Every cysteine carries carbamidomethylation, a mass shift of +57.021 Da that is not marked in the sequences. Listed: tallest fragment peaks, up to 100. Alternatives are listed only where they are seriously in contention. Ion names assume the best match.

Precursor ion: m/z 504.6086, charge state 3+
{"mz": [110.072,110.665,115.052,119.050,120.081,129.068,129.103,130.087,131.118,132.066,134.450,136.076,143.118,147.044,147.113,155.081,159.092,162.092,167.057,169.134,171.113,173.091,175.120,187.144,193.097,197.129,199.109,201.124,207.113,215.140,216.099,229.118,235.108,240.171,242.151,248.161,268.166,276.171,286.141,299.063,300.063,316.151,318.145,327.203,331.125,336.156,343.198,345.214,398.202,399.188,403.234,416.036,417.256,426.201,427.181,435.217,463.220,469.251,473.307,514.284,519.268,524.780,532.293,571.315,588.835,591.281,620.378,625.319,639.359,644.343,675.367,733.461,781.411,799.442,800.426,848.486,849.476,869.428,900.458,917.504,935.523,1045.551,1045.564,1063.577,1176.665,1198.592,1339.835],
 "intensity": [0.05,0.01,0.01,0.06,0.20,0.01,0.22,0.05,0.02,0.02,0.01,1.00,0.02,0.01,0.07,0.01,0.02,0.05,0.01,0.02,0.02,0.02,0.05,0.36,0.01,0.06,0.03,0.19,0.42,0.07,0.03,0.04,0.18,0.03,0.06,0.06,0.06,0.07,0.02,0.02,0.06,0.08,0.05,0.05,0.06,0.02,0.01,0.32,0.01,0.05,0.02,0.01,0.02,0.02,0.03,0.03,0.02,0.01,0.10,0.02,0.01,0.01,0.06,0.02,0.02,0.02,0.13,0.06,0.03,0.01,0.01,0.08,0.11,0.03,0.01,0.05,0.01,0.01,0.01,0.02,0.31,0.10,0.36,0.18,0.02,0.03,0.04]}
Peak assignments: 147.113 is y1 +K | 248.161 is y2 +T | 345.214 is y3 +P | 473.307 is y4 +K | 620.378 is y5 +F | 733.461 is y6 +I | 848.486 is y7 +D | 935.523 is y8 +S | 1063.577 is y9 +Q | 532.293 is y9(2+) | 1176.665 is y10 +I | 588.835 is y10(2+) | 639.359 is y11(2+) +T | 235.108 is b2 +YA | 336.156 is b3 +T | 129.103 is y1-18 | 130.087 is y1-17 | 327.203 is y3-18 | 917.504 is y8-18 | 1045.564 is y9-18 | 318.145 is b3-18 | 207.113 is a2 | 155.081 is AT-18 internal | 171.113 is PT-28 internal | 173.091 is AT internal | 187.144 is TI-28 internal | 197.129 is TI-18 internal | 199.109 is PT internal | 201.124 is DI-28 internal | 215.140 is TI internal | 216.099 is QS internal | 229.118 is DI internal | 242.151 is IQ internal | 276.171 is FK internal | 316.151 is SDI internal | 331.125 is QSD internal | 343.198 is TIQ internal | 463.220 is SDIF internal | 120.081 is immonium F | 136.076 is immonium Y
Candidates, best first:
#1 YATIQSDIFKPTK, probability 99%
Modified residues: none
Chemical formula: C70H110N16O21
Calculated monoisotopic mass: 1510.8031 Da
Mass error: +0.5 ppm
Bonds covered: 11 of 12
Taxon: Verticillium dahliae
Neutral mass: 1510.804 Da
Specificity: one end was not made by the enzyme
Order taken from the database: Y1-A2

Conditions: Biological source: Verticillium dahliae JR2. Recorded for this sample: strain: JR2; material: mycelium; medium: potato dextrose medium; time: 72 h growth; extract: GFP-Trap affinity pull-down. Digestion: trypsin. Note that the instrument was Q Exactive HF. Note that fragments of known charge are reported as if singly charged.